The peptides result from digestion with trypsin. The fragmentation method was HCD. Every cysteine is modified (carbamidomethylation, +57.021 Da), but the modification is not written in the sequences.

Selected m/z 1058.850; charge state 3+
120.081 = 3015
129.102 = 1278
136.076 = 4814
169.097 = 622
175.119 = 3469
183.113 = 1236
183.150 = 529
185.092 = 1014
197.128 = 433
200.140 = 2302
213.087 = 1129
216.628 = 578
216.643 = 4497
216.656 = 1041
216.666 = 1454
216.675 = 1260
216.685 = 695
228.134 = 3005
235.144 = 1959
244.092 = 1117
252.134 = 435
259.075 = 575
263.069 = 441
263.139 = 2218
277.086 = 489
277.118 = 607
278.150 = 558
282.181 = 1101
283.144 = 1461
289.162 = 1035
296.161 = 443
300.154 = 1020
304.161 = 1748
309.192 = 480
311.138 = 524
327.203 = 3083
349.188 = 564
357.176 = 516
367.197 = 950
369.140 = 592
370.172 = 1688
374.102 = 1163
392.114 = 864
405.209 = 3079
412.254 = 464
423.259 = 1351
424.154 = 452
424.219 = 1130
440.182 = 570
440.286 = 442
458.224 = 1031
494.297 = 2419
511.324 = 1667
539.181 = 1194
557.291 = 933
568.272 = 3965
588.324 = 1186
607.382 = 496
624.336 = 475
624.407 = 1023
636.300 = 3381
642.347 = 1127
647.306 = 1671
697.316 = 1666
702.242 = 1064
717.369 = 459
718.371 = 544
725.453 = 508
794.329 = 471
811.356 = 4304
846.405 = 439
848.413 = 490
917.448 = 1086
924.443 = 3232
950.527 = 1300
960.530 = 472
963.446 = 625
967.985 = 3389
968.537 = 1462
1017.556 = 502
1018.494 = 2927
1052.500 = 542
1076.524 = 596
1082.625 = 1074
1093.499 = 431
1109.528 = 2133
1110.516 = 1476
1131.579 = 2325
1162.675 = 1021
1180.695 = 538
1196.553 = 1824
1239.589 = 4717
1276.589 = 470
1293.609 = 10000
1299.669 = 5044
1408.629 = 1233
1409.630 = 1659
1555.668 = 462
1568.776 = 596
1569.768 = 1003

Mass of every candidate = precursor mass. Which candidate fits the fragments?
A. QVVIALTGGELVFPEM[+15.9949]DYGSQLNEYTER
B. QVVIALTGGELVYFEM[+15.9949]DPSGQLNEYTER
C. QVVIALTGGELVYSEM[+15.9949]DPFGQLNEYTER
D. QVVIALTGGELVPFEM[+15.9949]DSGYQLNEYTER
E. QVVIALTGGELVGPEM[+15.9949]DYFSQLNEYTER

B (QVVIALTGGELVYFEM[+15.9949]DPSGQLNEYTER). Ion matches (b and y): 17 for A, 22 for B, 17 for C, 16 for D and 16 for E.

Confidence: 99%
Peak assignments:
- immonium F, 120.081
- immonium Y, 136.076
- y1, 175.119
- int(PS), 185.092
- a2, 200.140
- int(DP), 213.087
- b2, 228.134
- int(VY-CO), 235.144
- int(NE), 244.092
- int(EM[+15.9949]-H2O), 259.075
- int(M[+15.9949]D), 263.069
- int(VY), 263.139
- int(EM[+15.9949]), 277.086
- int(FE), 277.118
- int(YF-CO), 283.144
- int(GEL), 300.154
- y2, 304.161
- b3-H2O, 309.192
- int(YF), 311.138
- b3, 327.203
- int(LNE), 357.176
- int(PSGQ), 370.172
- int(EM[+15.9949]D-H2O), 374.102
- int(EM[+15.9949]D), 392.114
- y3, 405.209
- b4-NH3, 423.259
- int(FEM[+15.9949]), 424.154
- int(YFE), 440.182
- b4, 440.286
- b5-NH3, 494.297
- b5, 511.324
- int(FEM[+15.9949]D), 539.181
- y4, 568.272
- b6-NH3, 607.382
- b6, 624.407
- y11(2+), 647.306
- y5, 697.316
- b7, 725.453
- y6-NH3, 794.329
- y6, 811.356
- y7, 924.443
- b10-H2O, 950.527
- b10, 968.537
- y8, 1052.500
- y9, 1109.528
- b12-H2O, 1162.675
- b12, 1180.695
- y10, 1196.553
- y11-NH3, 1276.589
- y11, 1293.609
- y12, 1408.629
- y12 iso1, 1409.630
- y13, 1555.668